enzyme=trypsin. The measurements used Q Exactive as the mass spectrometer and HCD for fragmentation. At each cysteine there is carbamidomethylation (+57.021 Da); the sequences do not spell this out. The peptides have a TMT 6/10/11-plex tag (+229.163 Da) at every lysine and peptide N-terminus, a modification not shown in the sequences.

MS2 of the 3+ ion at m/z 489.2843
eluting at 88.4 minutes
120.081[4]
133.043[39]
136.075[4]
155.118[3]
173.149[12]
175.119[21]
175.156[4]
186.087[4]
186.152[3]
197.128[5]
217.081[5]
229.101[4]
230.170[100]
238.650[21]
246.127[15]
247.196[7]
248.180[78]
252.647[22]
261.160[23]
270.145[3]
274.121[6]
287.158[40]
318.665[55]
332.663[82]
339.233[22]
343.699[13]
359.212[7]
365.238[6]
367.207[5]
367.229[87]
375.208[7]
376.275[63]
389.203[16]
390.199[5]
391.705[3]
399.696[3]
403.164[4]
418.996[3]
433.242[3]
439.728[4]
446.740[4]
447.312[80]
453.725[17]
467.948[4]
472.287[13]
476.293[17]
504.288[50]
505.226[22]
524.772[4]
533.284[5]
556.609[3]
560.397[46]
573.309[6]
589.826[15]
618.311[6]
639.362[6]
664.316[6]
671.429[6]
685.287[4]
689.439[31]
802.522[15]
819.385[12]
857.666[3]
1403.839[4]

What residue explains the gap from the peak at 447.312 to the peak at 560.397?
The step is 113.085; leucine or isoleucine (L/I) has residue mass 113.084 and matches it.

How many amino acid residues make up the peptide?
It has 8 residues.

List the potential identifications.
{"HHCLELAK": "99%"}

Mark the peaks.
133.043 imm(C(cam))
230.170 tag ion
246.127 int CL-CO
252.647 b2 2+
274.121 int CL
332.663 b3 2+
339.233 a1
367.207 y7 3+
367.229 b1
376.275 y1
389.203 b4 2+
403.164 int CLE
447.312 y2
453.725 b5 2+
476.293 a2
504.288 b2
560.397 y3
664.316 b3
671.429 y4-H2O
689.439 y4
802.522 y5